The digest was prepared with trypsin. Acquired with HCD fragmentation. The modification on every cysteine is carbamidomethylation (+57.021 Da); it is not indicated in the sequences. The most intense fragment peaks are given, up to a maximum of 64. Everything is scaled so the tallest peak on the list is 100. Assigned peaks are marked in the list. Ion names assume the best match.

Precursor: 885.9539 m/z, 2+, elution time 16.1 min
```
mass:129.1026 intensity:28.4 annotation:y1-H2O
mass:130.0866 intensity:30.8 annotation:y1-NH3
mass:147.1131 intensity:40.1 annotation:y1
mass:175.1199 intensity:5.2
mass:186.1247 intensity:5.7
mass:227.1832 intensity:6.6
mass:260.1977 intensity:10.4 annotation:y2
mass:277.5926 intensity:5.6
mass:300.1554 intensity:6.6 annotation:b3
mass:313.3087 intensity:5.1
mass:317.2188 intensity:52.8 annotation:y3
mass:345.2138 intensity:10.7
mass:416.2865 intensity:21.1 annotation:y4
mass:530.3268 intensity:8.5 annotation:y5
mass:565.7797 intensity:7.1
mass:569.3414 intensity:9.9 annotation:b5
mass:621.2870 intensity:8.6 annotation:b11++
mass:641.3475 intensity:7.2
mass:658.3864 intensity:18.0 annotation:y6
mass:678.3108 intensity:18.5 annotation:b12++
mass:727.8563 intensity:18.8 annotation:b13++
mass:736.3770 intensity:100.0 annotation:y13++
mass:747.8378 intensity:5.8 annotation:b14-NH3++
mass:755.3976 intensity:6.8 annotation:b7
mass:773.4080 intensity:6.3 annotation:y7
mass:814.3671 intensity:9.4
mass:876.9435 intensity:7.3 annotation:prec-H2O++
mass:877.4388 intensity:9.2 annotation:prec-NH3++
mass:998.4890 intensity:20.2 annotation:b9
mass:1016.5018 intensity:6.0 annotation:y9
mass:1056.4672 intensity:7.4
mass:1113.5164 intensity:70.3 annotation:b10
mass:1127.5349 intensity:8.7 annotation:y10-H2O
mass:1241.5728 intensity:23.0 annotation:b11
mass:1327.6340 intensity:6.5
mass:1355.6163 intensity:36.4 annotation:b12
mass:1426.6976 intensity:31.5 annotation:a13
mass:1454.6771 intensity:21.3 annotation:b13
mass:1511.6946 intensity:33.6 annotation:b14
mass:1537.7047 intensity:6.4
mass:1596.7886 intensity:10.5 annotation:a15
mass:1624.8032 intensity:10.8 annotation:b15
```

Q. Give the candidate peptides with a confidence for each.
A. LADLRGQ[Deamidated]NEDQNVGIK - high

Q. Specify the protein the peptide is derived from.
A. Chaperonin GroEL (groEL, P0A6F7), residues 426 to 441.

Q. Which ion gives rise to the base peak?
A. That peak, m/z 736.3770, is y13++: the last 13 residues (LRGQNEDQNVGIK), charge 2+.

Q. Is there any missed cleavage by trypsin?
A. 1 found, after R5.